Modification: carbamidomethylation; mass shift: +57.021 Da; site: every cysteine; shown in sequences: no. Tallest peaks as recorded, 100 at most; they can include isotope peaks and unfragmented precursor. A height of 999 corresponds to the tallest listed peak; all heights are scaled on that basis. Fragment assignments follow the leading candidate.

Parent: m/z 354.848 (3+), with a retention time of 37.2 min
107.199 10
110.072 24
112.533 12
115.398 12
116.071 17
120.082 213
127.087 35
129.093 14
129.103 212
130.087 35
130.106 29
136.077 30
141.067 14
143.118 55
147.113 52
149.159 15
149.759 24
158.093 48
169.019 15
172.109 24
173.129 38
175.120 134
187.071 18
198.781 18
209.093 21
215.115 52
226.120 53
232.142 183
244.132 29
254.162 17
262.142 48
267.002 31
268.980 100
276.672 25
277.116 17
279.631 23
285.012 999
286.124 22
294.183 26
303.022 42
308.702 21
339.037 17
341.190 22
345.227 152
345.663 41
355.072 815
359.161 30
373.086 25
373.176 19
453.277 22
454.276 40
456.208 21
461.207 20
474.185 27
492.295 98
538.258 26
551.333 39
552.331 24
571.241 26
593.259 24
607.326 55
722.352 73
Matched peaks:
  120.082 imm F
  158.093 y1-17
  175.120 y1
  215.115 y2-17
  232.142 y2
  277.116 b5-18^2
  286.124 b5^2
  345.227 y3
  359.161 int DKD
  456.208 b4
  474.185 int DKDD
  492.295 y4
  571.241 b5
  607.326 y5
  722.352 y6
Call: PDKDDFLGR (prob. 0.99)
Modified residues: none
Formula: C46H71N13O16
Share of listed intensity explained: 26%
Bond coverage: 6 of 8
Protein's organism: Homo sapiens
Order not fixed by the main ion series: P1-K3

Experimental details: Source species: Homo sapiens. Recorded for this sample: strain: RKO; material: cell lysate; health: colorectal cancer; treatment: glyceraldehyde 3-phosphate. The peptides result from digestion with trypsin. MS instrument: Orbitrap Fusion Lumos | fragmentation: HCD.